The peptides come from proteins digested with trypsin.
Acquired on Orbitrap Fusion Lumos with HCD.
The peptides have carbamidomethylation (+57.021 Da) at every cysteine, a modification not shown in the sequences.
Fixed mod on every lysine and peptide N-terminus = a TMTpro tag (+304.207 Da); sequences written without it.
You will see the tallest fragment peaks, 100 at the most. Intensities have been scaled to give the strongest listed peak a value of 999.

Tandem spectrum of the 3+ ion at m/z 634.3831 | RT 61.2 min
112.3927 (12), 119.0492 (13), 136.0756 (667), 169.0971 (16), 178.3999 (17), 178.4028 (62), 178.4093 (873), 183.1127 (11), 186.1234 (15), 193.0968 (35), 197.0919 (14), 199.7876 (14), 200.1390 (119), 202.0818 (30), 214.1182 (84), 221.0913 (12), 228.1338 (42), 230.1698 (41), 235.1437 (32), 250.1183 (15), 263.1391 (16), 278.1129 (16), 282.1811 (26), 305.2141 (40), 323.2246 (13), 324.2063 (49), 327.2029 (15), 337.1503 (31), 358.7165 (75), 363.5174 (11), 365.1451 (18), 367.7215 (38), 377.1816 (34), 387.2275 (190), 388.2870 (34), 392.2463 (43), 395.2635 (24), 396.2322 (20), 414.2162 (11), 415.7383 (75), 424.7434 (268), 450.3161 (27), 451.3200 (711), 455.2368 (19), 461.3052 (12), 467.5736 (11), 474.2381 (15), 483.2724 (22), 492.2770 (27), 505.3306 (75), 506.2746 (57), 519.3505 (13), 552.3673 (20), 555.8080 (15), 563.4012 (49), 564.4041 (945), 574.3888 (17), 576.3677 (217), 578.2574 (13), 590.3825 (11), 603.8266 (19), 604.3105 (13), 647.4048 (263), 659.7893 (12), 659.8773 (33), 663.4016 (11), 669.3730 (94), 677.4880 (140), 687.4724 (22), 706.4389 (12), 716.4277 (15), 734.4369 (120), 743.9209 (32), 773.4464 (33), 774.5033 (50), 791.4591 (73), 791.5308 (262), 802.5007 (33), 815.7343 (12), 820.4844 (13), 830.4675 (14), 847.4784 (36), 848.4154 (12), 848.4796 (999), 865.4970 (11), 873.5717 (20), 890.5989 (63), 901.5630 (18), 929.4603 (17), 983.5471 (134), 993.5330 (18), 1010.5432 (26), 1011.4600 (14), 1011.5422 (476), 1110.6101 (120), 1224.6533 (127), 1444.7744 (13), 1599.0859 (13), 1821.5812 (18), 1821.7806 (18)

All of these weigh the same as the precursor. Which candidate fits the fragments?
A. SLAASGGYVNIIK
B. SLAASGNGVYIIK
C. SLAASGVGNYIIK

A, i.e. SLAASGGYVNIIK.

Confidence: secure, 99%
Ion assignments: b7 = 848.4796, y2 = 564.4041, y1 = 451.3200, immonium Y = 136.0756, b8 = 1011.5422, b4 = 647.4048, y4 = 791.5308, b3 = 576.3677, y3 = 677.4880, a8 = 983.5471, b10 = 1224.6533, b9 = 1110.6101, b5 = 734.4369, int. NI-CO = 200.1390, int. VN = 214.1182, b2 = 505.3306, b6 = 791.4591, y5 = 890.5989, y4-NH3 = 774.5033, b1 = 392.2463, int. NI = 228.1338, tag ion = 305.2141, int. GY-CO = 193.0968, int. YVN = 377.1816, b6-H2O = 773.4464, int. YV-CO = 235.1437, int. SGG = 202.0818, y5-NH3 = 873.5717, b8-H2O = 993.5330, int. SGGY = 365.1451, int. GGY = 278.1129, int. YV = 263.1391, int. VN-CO = 186.1234, b5-H2O = 716.4277, int. VNI = 327.2029, b7-H2O = 830.4675, a7 = 820.4844, int. GY = 221.0913, a5 = 706.4389